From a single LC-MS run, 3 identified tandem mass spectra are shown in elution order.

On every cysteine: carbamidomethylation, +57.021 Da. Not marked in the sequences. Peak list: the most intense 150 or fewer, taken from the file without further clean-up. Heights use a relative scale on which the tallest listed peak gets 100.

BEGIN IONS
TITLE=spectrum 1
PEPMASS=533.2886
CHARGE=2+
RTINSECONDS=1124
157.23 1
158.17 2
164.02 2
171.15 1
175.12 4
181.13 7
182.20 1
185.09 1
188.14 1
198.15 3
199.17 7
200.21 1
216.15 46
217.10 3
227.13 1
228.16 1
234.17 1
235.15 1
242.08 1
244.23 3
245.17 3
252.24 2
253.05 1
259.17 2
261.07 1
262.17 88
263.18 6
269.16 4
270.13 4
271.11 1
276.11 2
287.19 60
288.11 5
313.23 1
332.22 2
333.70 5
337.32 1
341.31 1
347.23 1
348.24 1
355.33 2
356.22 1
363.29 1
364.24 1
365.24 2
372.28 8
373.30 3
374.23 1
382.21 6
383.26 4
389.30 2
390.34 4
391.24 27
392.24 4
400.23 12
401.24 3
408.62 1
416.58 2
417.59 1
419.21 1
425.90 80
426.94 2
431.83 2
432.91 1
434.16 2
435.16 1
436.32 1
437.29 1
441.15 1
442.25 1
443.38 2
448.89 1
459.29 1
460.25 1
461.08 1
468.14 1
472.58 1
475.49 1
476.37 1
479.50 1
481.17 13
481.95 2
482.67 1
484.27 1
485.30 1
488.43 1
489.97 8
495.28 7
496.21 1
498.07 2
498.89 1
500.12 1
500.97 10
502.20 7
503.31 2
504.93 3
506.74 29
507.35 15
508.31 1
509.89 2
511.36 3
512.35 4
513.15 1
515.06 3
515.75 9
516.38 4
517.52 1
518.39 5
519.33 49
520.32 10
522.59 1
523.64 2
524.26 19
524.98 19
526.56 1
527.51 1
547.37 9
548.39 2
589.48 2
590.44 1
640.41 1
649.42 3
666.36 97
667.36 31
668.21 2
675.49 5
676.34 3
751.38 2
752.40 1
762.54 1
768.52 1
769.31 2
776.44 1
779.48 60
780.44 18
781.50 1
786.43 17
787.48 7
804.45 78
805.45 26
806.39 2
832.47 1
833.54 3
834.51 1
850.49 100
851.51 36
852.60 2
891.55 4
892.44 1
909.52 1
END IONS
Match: SQALFKESR [confident]
Intensity explained: 77%
Assigned peaks:
y1-NH3: 158.17
y1: 175.12
b2-H2O: 198.15
b2-NH3: 199.17
b2: 216.15
y2-H2O: 244.23
y2-NH3: 245.17
y2: 262.17
b3-H2O: 269.16
b3: 287.19
y5(2+): 333.70
a4: 372.28
b4-H2O: 382.21
y3: 391.24
y3 iso1: 392.24
b4: 400.23
b4 iso1: 401.24
y7(2+): 425.90
y8(2+): 489.97
y4: 519.33
y4 iso1: 520.32
p-H2O(2+): 524.26
b5: 547.37
b5 iso1: 548.39
y5-NH3: 649.42
y5: 666.36
y5 iso1: 667.36
b6: 675.49
b6 iso1: 676.34
y6: 779.48
y6 iso1: 780.44
b7-H2O: 786.43
b7: 804.45
b7 iso1: 805.45
y7-NH3: 833.54
y7-NH3 iso1: 834.51
y7: 850.49
y7 iso1: 851.51
b8: 891.55
b8 iso1: 892.44

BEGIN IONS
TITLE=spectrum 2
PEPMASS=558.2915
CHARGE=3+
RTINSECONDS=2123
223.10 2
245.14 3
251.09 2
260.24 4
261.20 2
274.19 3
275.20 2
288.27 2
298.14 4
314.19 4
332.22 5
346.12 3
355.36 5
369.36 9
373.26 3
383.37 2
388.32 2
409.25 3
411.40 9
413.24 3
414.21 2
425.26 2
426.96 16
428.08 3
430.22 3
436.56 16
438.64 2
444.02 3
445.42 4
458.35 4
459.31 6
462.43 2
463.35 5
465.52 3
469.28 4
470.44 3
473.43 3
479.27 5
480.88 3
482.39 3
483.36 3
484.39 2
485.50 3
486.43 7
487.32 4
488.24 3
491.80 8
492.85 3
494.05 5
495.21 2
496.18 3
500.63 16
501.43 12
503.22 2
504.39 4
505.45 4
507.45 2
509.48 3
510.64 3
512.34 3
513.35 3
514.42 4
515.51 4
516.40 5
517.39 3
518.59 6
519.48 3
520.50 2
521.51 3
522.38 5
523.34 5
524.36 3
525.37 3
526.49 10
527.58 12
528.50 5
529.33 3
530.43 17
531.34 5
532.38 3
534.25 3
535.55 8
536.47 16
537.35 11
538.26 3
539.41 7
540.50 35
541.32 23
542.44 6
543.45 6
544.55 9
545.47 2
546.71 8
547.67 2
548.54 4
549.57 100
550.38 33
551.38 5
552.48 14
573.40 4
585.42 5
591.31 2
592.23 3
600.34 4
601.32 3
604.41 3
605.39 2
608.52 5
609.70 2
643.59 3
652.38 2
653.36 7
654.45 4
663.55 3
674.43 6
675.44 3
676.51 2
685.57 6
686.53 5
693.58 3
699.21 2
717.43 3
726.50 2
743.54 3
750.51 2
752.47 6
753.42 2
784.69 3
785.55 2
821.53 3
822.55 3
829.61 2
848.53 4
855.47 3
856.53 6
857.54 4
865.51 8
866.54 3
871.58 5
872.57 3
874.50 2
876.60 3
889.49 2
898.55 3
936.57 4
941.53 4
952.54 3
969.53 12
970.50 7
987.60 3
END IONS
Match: ACRLVHDFTDAVIR [confident]
Intensity explained: 11%
Assigned peaks:
y2: 288.27
b6(2+) or y3-H2O: 369.36
y7(2+): 411.40
b7(2+): 426.96
y4: 458.35
b8(2+) or b13(3+): 500.63
p-H2O(3+): 552.48
y5: 573.40
b5: 600.34
y6: 674.43
y6 iso1: 675.44
y7: 821.53
y8: 936.57

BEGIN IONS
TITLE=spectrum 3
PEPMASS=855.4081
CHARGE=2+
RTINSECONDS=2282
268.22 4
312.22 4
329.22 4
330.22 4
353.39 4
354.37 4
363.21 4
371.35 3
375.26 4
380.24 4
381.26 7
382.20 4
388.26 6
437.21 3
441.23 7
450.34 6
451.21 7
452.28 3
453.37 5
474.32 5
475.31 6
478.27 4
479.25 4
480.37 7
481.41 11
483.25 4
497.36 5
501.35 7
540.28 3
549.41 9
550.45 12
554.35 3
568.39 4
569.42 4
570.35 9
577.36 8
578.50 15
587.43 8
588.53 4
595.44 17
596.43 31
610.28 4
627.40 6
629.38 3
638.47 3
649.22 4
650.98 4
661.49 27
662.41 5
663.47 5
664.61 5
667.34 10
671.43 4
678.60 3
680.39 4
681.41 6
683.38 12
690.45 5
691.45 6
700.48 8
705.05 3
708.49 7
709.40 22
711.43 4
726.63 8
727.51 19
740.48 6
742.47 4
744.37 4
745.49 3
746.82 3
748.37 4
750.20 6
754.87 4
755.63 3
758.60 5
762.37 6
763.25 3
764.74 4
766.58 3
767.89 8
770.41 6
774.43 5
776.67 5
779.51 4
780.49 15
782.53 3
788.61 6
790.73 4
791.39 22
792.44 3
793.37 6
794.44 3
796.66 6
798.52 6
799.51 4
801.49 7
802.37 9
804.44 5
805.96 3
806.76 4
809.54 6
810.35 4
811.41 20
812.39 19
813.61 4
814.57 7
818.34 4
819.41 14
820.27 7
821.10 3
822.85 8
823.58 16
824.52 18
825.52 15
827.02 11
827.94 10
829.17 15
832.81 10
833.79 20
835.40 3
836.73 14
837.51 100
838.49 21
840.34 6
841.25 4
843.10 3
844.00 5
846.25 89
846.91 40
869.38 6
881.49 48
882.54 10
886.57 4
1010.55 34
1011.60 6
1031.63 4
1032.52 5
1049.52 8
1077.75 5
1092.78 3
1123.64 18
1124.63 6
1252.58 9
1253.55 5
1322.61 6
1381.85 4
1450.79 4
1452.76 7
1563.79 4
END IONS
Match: QEAEELEGYCIQLK [confident]
Intensity explained: 31%
Assigned peaks:
b3-NH3: 312.22
b3: 329.22
y3: 388.26
b4-NH3: 441.23
y4: 501.35
b5-NH3: 570.35
b5: 587.43
b5 iso1: 588.53
y5: 661.49
y5 iso1: 662.41
b6-NH3: 683.38
y13(2+): 791.39
b7-H2O: 811.41
y6: 824.52
p-H2O(2+): 846.25
b8-NH3: 869.38
y7: 881.49
y7 iso1: 882.54
y8: 1010.55
y8 iso1: 1011.60
b9-NH3: 1032.52
b9: 1049.52
y9: 1123.64
y9 iso1: 1124.63
y10: 1252.58
y10 iso1: 1253.55
b11: 1322.61
y12: 1452.76

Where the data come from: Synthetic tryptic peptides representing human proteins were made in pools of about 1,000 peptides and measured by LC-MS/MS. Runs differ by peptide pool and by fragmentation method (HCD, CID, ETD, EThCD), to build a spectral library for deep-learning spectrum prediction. Instrument used: Orbitrap Fusion ETD. Fragmentation used: CID. Fragment m/z values are accurate only to about 0.5. The sample consists of synthetic peptides.